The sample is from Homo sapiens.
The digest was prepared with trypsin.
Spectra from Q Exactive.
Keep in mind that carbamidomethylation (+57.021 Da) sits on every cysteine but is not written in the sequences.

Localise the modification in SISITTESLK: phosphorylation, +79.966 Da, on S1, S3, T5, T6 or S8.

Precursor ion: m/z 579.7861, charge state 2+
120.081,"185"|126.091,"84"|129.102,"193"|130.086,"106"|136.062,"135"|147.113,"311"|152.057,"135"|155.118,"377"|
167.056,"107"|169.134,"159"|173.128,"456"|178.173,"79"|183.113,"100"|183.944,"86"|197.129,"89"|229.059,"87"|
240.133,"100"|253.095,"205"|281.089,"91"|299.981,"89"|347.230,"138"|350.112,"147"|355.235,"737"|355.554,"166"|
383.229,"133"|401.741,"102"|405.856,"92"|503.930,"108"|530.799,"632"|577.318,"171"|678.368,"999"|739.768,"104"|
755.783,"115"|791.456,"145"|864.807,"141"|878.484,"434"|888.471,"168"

Modified at S1: S[Phospho]ISITTESLK. On the basis of b(2) at 281.089 and y(8) at 878.484, the site that fits is S1, not S3. The assignment to S1 agrees with y(6) at 678.368, y(7) at 791.456 and y(8) at 878.484, while the assignment to T5 does not. The modification must be on S1, not on T6, to fit y(5) at 577.318, y(6) at 678.368 and y(8) at 878.484.

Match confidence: 0.99
Peaks accounted for: 678.368: y(6) | 530.799: prec-H3PO4²⁺ | 878.484: y(8) | 147.113: y(1) | 253.095: a(2) | 129.102: y(1)-H2O | 577.318: y(5) | 350.112: b(3)-H2O | 791.456: y(7) | 347.230: y(3) | 383.229: b(4)-H3PO4 | 130.086: y(1)-NH3 | 183.113: b(2)-H3PO4 | 281.089: b(2)